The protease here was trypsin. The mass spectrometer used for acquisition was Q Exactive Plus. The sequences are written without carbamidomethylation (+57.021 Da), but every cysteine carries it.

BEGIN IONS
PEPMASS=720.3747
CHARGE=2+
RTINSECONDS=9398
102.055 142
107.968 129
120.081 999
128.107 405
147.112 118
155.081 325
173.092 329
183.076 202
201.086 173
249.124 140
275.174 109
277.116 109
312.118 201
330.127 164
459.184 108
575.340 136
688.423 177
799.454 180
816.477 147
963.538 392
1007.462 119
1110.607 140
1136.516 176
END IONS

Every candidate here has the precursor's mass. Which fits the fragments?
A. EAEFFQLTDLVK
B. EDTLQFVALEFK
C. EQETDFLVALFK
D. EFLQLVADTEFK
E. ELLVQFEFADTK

Answer: A, EAEFFQLTDLVK. b and y ions that find a matching peak: 8 for A, 1 for B, 1 for C, 2 for D and 1 for E.

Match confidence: 0.99
What each peak is: 147.112 y1 | 575.340 y5 | 688.423 y6 | 816.477 y7 | 963.538 y8 | 1110.607 y9 | 201.086 b2 | 330.127 b3 | 799.454 y7-NH3 | 183.076 b2-H2O | 312.118 b3-H2O | 459.184 b4-H2O | 102.055 a1 | 173.092 a2 | 277.116 EF internal | 120.081 immonium F